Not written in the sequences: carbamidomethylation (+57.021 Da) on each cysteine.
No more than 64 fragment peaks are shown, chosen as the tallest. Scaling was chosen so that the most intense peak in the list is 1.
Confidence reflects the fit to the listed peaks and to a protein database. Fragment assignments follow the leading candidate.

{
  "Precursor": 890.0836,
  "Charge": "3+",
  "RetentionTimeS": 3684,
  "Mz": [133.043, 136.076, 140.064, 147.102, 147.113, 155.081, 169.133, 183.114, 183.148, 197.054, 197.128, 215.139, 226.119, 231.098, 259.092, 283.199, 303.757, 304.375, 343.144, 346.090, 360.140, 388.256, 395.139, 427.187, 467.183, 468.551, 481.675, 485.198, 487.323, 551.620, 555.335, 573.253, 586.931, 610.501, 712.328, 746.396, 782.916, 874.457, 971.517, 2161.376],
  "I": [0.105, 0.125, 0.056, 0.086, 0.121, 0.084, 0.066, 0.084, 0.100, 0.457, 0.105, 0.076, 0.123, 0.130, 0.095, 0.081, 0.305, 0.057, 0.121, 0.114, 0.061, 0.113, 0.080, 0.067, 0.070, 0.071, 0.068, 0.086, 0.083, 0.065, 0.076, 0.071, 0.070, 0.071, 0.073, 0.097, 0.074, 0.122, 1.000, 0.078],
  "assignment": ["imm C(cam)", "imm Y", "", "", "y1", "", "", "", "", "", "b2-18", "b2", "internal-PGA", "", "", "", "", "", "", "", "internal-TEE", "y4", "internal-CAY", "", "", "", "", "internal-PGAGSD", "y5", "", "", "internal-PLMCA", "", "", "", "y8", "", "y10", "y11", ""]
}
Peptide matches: {"LTEEPLMCAYCVTEPGAGSDVAGIK": 0.90}
Modified residues: only the fixed ones | Chemical formula: C113H182N28O40S3 | Precursor error: +2.2 ppm | Share of listed intensity explained: 47% | Protein: Medium-chain specific acyl-CoA dehydrogenase, mitochondrial (ACADM, A0A3Q2HVF7) | Location: 155-179 | Order not shown by the fragments: L1-T2, E3-E14, G16-A17, G18-D20, A22-I24

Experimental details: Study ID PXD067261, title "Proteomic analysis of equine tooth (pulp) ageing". The sample was prepared from Equus caballus. Recorded for this sample: material: dental pulp of cheek tooth; extract: guanidine hydrochloride extract. The sample was digested using trypsin. Instrument for these spectra: Q Exactive HF.